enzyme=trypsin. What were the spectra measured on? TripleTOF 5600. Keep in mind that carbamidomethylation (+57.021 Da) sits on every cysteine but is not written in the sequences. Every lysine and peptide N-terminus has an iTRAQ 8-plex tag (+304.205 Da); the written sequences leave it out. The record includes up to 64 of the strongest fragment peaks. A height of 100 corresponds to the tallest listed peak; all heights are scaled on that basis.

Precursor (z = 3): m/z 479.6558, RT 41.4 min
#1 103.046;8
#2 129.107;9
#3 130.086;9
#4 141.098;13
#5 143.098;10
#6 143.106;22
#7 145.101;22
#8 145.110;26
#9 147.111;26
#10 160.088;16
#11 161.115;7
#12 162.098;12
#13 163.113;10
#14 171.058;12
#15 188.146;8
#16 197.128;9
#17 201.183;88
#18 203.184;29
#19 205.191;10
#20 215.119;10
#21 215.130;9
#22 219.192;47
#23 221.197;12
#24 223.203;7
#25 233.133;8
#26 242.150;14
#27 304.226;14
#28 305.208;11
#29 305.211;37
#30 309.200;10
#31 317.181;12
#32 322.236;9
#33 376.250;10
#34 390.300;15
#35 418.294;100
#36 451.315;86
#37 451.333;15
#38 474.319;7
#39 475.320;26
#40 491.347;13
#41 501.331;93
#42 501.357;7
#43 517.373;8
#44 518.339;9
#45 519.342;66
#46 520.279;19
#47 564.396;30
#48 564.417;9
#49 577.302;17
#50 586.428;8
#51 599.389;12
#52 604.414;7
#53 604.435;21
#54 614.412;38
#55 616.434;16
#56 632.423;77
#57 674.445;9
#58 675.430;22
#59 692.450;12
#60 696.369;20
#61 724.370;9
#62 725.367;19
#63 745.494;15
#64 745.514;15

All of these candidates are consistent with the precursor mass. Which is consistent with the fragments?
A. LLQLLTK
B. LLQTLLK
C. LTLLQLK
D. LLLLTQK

Best fit: C
Matching b and y ions: 2 for A, 3 for B, 7 for C and 2 for D.

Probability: 0.99
Annotation:
mz,ion
418.294,b(1)
501.331,b(2)-H2O
451.315,y(1)
632.423,b(3)
519.342,b(2)
614.412,b(3)-H2O
305.211,intact tag
564.396,y(2)
675.430,y(3)-NH3
604.435,a(3)
390.300,a(1)
745.514,b(4)
242.150,internal-LQ
491.347,a(2)
692.450,y(3)
674.445,y(3)-H2O